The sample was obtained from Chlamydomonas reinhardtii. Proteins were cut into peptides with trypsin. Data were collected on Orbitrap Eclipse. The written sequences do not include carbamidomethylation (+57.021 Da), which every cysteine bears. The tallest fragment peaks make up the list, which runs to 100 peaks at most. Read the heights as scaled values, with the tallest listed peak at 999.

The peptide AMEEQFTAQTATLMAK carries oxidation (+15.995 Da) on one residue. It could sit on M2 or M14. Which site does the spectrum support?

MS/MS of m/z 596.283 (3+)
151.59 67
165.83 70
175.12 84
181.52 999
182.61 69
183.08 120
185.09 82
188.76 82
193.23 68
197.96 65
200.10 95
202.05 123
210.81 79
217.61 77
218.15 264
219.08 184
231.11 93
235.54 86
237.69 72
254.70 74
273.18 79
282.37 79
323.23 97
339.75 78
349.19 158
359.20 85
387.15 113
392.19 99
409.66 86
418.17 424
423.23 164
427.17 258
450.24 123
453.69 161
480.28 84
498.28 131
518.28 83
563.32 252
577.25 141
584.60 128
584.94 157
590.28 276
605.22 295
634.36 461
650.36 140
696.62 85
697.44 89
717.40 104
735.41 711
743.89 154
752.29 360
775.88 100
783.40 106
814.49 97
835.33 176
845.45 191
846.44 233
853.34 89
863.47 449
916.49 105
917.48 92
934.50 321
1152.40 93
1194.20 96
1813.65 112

The ions y6 at 634.36, y7 at 735.41 and y8 at 863.47 fit M2 and not M14. Site: M2. Peptide: AM(+15.99)EEQFTAQTATLMAK.

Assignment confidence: 98%
Peak assignments:
ion	m/z
internal-AQ	200.10
y2	218.15
b2	219.08
y3	349.19
y7-H2O++	359.20
internal-EEQ	387.15
y8-H2O++	423.23
y10++	518.28
y5	563.32
prec-H2O+++	590.28
b5	605.22
y6	634.36
y7-H2O	717.40
y7	735.41
b6	752.29
y14-H2O++	775.88
b7-H2O	835.33
y8-H2O	845.45
y8-NH3	846.44
b7	853.34
y8	863.47
y9-H2O	916.49
y9-NH3	917.48
y9	934.50